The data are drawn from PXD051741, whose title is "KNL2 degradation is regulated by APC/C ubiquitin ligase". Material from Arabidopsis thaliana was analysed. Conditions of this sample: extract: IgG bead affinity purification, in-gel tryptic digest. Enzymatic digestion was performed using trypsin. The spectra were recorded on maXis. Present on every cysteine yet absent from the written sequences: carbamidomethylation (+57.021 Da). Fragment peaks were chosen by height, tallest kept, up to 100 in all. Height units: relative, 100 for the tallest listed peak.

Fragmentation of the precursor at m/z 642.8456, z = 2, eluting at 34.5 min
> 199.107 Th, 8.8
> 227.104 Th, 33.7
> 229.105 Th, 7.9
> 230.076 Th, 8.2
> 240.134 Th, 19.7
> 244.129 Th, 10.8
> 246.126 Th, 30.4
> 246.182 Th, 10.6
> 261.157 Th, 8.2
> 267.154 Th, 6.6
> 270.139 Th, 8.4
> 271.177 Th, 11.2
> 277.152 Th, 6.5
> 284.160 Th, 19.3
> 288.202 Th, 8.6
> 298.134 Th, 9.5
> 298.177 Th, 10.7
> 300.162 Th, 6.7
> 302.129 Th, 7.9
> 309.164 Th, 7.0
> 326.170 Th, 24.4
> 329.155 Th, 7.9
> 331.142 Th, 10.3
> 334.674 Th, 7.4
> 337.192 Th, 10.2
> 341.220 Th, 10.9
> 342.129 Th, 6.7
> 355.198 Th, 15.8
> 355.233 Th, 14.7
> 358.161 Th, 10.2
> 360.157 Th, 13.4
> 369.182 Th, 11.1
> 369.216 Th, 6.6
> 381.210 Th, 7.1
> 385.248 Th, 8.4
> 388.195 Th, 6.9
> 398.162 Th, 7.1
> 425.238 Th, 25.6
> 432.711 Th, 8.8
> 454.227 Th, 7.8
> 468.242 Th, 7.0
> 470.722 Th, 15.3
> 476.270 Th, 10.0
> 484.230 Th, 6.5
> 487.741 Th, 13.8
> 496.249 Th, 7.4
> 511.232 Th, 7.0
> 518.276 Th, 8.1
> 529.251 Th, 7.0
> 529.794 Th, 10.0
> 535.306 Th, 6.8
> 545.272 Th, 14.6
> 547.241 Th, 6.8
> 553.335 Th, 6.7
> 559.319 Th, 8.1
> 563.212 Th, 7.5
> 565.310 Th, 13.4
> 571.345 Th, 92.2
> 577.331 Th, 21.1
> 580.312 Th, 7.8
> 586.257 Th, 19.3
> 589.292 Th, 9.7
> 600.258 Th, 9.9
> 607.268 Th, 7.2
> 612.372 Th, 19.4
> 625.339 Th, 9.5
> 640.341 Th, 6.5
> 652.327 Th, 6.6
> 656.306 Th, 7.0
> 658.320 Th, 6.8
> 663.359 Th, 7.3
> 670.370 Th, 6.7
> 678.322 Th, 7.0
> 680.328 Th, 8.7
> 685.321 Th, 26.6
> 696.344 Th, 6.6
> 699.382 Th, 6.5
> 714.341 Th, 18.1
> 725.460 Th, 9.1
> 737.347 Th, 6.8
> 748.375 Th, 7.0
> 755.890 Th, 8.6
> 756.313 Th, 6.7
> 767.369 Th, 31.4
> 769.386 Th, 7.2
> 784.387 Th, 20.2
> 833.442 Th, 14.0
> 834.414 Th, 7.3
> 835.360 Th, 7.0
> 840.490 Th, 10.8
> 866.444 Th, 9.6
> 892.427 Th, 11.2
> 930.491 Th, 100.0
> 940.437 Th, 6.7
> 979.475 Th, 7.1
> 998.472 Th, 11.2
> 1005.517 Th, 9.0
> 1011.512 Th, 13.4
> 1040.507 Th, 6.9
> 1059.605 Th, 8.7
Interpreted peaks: 246.182 = y2 +VK, 571.345 = y5 +PEV, 833.442 = y7 +FD, 930.491 = y8 +P, 529.794 = y9++ +K, 227.104 = b2 +PE, 355.198 = b3 +K, 300.162 = b5++ +PF, 714.341 = b6 +D, 940.437 = b8 +PE, 470.722 = b8++, 553.335 = y5-H2O, 337.192 = b3-H2O, 696.344 = b6-H2O, 199.107 = a2, 326.170 = PEV internal, 342.129 = DPE internal, 360.157 = PFD internal, 425.238 = PEVV internal, 685.321 = PFDPEV internal
Call: PEKPFDPEVVK, 99%
PTMs: none
Elemental formula: C60H93N13O18
Calculated mass: 1283.6762 Da
Mass error: +0.4 ppm
Matched intensity: 36%
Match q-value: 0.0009
Measured neutral mass: 1283.677 Da
Stretches of unproven order: P1-E2, P7-E8, V10-K11